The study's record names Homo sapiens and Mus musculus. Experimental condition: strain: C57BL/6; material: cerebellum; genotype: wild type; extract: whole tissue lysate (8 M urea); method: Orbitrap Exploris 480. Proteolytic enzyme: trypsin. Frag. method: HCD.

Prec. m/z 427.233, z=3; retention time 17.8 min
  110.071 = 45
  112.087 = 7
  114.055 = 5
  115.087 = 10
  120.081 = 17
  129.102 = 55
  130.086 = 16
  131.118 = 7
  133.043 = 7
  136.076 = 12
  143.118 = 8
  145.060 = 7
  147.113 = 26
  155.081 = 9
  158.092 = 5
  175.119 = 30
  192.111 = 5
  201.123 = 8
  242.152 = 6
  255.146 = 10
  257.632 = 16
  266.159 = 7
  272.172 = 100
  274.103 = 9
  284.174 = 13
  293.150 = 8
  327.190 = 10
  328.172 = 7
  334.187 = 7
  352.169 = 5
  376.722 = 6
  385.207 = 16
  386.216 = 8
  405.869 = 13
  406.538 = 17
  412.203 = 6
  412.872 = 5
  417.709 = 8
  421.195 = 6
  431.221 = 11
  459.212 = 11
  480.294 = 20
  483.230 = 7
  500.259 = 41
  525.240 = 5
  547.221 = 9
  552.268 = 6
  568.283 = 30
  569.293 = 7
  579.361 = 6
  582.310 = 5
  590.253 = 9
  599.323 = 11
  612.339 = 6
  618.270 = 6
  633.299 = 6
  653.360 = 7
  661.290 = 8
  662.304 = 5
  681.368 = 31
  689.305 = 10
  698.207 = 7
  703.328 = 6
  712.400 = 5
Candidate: GGARPELVNNPR
Certainty: 0.99
Bond coverage: 6 of 11; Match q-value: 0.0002; Source protein: A-kinase anchor protein SPHKAP (Sphkap, Q6NSW3); Location: 780-791; Precursor neutral mass: 1278.677 Da; Residues the ladder does not order: G1-E6
Peak identities: {"R-NH3 immonium": 112.087, "a3": 158.092, "y1": 175.119, "y2-NH3": 255.146, "y2": 272.172, "y3": 386.216, "y4-NH3": 483.230, "y4": 500.259, "b6": 568.283, "y5-NH3": 582.310, "y5": 599.323, "b7": 681.368, "y6": 712.400}